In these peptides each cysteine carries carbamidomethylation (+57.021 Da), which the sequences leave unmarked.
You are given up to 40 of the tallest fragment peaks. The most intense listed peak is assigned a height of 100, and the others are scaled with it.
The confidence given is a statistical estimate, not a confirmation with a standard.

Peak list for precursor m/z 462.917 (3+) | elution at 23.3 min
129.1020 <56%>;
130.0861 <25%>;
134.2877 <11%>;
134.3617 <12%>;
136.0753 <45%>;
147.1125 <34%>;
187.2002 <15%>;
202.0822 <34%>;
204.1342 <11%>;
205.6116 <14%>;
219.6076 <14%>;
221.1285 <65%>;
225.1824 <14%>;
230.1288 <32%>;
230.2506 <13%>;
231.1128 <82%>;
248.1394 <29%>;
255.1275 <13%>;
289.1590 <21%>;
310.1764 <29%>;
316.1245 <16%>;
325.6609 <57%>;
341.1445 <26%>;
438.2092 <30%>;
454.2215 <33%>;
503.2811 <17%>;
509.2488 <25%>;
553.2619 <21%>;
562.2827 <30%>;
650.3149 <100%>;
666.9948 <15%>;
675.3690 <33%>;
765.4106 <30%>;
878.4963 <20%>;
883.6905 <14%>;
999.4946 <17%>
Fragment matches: 147.11 = y1 | 503.28 = y4 | 765.41 = y6 | 878.50 = y7 | 438.21 = b4 | 219.61 = b4++ | 509.25 = b5 | 255.13 = b5++ | 129.10 = y1-H2O | 130.09 = y1-NH3 | 136.08 = Y immonium
Interpretation: KGDHAIYVNIEK (highly likely)
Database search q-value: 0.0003; Protein match: Uncharacterized protein (Fjoh_3246, A5FEV3); Species: Flavobacterium johnsoniae

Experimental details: The specimen is from Flavobacterium johnsoniae UW101. Recorded for this sample: strain: UW101; extract: SDS-PAGE gel bands, trypsin digest. Digestion: trypsin. Source instrument: Orbitrap Fusion Lumos.